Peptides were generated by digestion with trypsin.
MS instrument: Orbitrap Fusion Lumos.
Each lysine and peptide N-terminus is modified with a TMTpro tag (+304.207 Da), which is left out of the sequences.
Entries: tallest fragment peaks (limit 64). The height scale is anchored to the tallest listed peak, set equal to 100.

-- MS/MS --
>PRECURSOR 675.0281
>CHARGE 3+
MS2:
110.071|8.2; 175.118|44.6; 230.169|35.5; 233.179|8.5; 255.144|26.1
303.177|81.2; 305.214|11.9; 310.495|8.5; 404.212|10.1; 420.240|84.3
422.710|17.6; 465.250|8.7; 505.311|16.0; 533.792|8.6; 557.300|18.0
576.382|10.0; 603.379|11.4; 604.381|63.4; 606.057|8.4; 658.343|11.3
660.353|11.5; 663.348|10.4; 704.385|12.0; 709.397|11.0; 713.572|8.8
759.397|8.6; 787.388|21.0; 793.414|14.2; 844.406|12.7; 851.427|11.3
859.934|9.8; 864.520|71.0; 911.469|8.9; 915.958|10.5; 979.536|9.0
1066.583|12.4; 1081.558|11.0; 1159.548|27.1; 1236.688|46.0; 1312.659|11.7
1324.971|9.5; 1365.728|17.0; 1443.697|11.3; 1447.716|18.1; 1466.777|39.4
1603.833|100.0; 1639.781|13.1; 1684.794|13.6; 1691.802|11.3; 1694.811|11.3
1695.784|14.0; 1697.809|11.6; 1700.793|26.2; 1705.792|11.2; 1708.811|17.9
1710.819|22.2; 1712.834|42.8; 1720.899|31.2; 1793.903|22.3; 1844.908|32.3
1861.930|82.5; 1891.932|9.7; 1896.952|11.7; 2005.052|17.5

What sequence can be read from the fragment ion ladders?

Precursor record: m/z 675.0281 | charge 3+ | neutral mass 2022.062 Da.

Reading the y ions from the C-terminus, with water plus a proton (19.018) as the start:
y1 175.118: +156.100 = R
y2 303.177: +128.059 = Q
y4 864.520: +561.343 = a gap consistent with E + K(+304.21)
y5 979.536: +115.016 = D
y6 1066.583: +87.047 = S
y8 1236.688: +170.105 = a gap consistent with A + V, or G + L/I
y9 1365.728: +129.040 = E
y10 1466.777: +101.049 = T
y11 1603.833: +137.056 = H
MH+ - last y ion: 419.24 = D with the terminal +304.21

Start at 1.007 (a proton) and follow the b series from the N-terminus:
b1 420.240: +419.233 = D with the terminal +304.21
b2 557.300: +137.060 = H
b3 658.343: +101.043 = T
b4 787.388: +129.045 = E
b5 844.406: +57.018 = G
b ion 1159.548: +315.142 = residues not identified by this step
b ion 1720.899: +561.351 = a gap consistent with E + K(+304.21)
What is left from the last b ion to MH+ less water: 284.16 = a gap consistent with Q + R

Joining the ladders at b 844.406 and y 1066.583: 113.09 = L/I

These singly charged ions give only part of the sequence: DHTEGLSD[561.351 Da]QR. L = Leu or Ile.

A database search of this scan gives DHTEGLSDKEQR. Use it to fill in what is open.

561.351: K(tmtpro)E, 561.345 by calculation
The peptide's calculated mass is 2022.063 Da.

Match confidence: very high, 99%
Peak labels:
- 110.07: Imm-H
- 175.12: y1
- 303.18: y2
- 305.21: intact tag
- 420.24: b1
- 422.71: b5^2
- 533.79: y6^2
- 557.30: b2
- 658.34: b3
- 759.40: a4
- 787.39: b4
- 793.41: y11-H2O^2
- 844.41: b5
- 864.52: y4
- 979.54: y5
- 1066.58: y6
- 1159.55: b8
- 1236.69: y8
- 1365.73: y9
- 1466.78: y10
- 1603.83: y11
- 1720.90: b10